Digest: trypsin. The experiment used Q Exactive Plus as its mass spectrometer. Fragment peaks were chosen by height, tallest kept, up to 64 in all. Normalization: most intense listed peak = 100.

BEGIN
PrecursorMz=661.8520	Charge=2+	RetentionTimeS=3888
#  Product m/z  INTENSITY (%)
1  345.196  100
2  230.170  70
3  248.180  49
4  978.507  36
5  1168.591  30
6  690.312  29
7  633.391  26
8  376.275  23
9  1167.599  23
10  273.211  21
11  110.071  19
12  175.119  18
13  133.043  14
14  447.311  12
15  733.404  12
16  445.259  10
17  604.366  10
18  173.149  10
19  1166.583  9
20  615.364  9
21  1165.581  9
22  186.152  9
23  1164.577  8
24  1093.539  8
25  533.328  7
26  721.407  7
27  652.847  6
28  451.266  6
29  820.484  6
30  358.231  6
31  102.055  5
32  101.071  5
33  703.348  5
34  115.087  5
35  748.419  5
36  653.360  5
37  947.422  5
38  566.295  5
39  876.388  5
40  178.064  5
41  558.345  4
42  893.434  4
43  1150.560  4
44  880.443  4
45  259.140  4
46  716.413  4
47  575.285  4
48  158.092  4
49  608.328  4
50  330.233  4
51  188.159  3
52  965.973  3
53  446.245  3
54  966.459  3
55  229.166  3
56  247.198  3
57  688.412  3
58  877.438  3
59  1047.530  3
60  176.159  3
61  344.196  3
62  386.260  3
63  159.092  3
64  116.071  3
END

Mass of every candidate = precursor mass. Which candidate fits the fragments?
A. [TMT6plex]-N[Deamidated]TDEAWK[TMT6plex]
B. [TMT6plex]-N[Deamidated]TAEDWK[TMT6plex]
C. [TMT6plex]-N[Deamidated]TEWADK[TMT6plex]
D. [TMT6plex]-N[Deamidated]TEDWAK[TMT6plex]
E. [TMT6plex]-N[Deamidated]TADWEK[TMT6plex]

D, sequence [TMT6plex]-N[Deamidated]TEDWAK[TMT6plex]. A count of matched b and y ions gives 7 for A, 5 for B, 7 for C, 11 for D and 5 for E.

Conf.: 0.99
Peak identities: 102.055 Imm-E; 159.092 Imm-W; 230.170 whole tag; 345.196 b1; 376.275 y1; 446.245 b2; 447.311 y2; 575.285 b3; 633.391 y3; 652.847 prec-H2O(2+); 690.312 b4; 748.419 y4; 876.388 b5; 947.422 b6; 978.507 y6